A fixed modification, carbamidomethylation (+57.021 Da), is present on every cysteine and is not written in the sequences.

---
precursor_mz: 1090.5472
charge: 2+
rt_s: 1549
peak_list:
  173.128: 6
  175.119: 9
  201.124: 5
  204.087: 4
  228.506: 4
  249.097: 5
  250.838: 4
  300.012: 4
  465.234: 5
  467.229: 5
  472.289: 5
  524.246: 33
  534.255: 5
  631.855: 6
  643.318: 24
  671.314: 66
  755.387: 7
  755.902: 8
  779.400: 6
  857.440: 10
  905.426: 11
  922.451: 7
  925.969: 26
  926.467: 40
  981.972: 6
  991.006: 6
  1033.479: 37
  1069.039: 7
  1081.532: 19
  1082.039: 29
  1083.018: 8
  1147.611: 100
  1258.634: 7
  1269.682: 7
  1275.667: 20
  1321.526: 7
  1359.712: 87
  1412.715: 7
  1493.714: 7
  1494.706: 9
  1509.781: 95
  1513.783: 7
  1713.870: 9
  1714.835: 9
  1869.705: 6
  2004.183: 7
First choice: TVEHGFPHQPSALGYSPSLR (confidence 99%)
Precursor mass error: -0.6 ppm; Cleavages seen: 11 of 19; Protein's organism: Homo sapiens; Neutral mass: 2179.080 Da; Stretches of unproven order: T1-V2, P10-L13, G14-S16, P17-L19
What each peak is:
mz,ion
1147.611,y11
1509.781,y14
671.314,b6
926.467,y17^2 13C
1033.479,b9
524.246,b5
1082.039,precursor-NH3^2
925.969,y17^2
643.318,a6
1275.667,y12
1081.532,precursor-H2O^2
905.426,b8
857.440,y16^2
175.119,y1
1713.870,y16
1258.634,y12-NH3
755.387,y14^2
1412.715,y13
173.128,a2
981.972,y18-NH3^2
779.400,y7
472.289,y4
467.229,b4
201.124,b2

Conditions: Organism of origin: Homo sapiens. Conditions of this sample: run type: fraction series; strain: Hep3B; material: cells; health: hepatocellular carcinoma; method: Q Exactive, data-dependent LC-MS/MS; fraction: fraction 8. The method of fragmentation was HCD.